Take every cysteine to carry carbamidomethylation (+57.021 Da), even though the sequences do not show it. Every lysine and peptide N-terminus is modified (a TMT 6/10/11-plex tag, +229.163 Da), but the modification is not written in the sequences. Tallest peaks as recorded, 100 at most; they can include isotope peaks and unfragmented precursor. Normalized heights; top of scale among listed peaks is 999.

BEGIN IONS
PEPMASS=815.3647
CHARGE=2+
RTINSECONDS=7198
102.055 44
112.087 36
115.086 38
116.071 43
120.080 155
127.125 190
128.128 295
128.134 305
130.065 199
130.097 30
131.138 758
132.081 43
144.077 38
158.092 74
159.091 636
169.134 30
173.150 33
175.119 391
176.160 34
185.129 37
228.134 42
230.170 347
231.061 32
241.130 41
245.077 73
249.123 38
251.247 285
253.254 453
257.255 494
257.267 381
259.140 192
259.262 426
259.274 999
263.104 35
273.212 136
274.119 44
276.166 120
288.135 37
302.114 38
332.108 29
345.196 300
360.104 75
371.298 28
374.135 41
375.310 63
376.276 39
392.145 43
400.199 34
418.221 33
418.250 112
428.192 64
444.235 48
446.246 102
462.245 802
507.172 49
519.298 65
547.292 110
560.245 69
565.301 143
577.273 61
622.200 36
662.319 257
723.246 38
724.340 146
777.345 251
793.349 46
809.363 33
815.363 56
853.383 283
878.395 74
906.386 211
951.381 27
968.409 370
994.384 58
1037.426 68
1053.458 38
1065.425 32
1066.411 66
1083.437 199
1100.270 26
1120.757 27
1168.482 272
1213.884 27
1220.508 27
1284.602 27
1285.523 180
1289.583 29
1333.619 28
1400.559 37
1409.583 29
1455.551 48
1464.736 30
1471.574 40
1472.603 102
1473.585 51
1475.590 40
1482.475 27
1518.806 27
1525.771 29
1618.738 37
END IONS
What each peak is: 102.055 imm. E; 112.087 imm. R-NH3; 120.080 imm. F; 127.125 reporter ion; 128.128 reporter ion; 128.134 reporter ion; 131.138 reporter ion; 158.092 y1-NH3; 159.091 imm. W; 175.119 y1; 230.170 cleaved tag; 231.061 N[Deamidated]D internal; 245.077 DE internal; 259.140 y2-NH3; 263.104 FD internal; 274.119 DW-CO internal; 276.166 y2; 288.135 WT internal; 302.114 DW internal; 332.108 TN[Deamidated]D internal; 345.196 b1; 360.104 N[Deamidated]DE internal; 374.135 DEF-H2O internal; 392.145 DEF internal; 418.250 a2; 444.235 y3-H2O; 446.246 b2; 462.245 y3; 507.172 N[Deamidated]DEF internal; 519.298 a3; 547.292 b3; 560.245 y4-NH3; 577.273 y4; 662.319 b4; 724.340 y5; 777.345 b5; 815.363 prec++; 853.383 y6; 878.395 a6; 906.386 b6; 951.381 y7-NH3; 968.409 y7; 1053.458 b7; 1065.425 y8-H2O; 1066.411 y8-NH3; 1083.437 y8; 1168.482 b8; 1285.523 y10
Proposed peptide: DTTN[Deamidated]DEFDWTR
Est. probability: 99%
Formula: C67[13C]4H101N16[15N]O27
Calculated monoisotopic mass: 1628.7157 Da
Order not shown by the fragments: none

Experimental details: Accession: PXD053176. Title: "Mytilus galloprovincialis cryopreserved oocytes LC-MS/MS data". Sampled organism(s): Mytilus galloprovincialis. Sample details: material: oocytes; multiplexed conditions: seawater control, DMSO 1.5 M, ethylene glycol 1.5 M, each cryoprotectant with flash freezing or monitored slow freezing; fraction: 1. The proteins had been digested by trypsin. The peptides were measured on LTQ Orbitrap Elite.